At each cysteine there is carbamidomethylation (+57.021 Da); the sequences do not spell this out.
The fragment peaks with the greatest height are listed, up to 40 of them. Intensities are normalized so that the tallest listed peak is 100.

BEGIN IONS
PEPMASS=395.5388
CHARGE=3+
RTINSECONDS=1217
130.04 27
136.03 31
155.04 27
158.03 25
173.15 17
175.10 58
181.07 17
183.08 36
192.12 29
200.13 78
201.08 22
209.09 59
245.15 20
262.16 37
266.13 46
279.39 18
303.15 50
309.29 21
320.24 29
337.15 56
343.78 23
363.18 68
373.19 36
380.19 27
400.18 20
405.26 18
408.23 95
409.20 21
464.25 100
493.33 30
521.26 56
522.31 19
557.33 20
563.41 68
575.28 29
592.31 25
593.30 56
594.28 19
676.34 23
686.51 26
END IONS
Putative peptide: AHGAALAETTSR - confident
PTMs: none
Elemental formula: C48H81N17O18
Calculated monoisotopic mass: 1183.5945 Da
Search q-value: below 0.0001
Precursor neutral mass: 1183.595 Da
Residues the ladder does not order: none
Explained peaks:
175.10 → y1
181.07 → a2
209.09 → b2
245.15 → y2-NH3
262.16 → y2
266.13 → b3
337.15 → b4
363.18 → y3
380.19 → a5 or y7-H2O^2
408.23 → b5
409.20 → b5 M+1
464.25 → y4
521.26 → b6
522.31 → b6 M+1
557.33 → y11^2
575.28 → y5-H2O
592.31 → b7
593.30 → y5
594.28 → y5 M+1

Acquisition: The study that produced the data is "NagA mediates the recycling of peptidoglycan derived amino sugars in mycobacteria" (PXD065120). The specimen is from Mycolicibacterium smegmatis. Sample details: material: whole cells; medium: Middlebrook 7H9; time: mid-exponential phase (OD600 0.8); genotype: nagA deletion mutant. Proteolysis: trypsin. Data acquired on Orbitrap Fusion. MS2 resolution: low (0.5 m/z tolerance).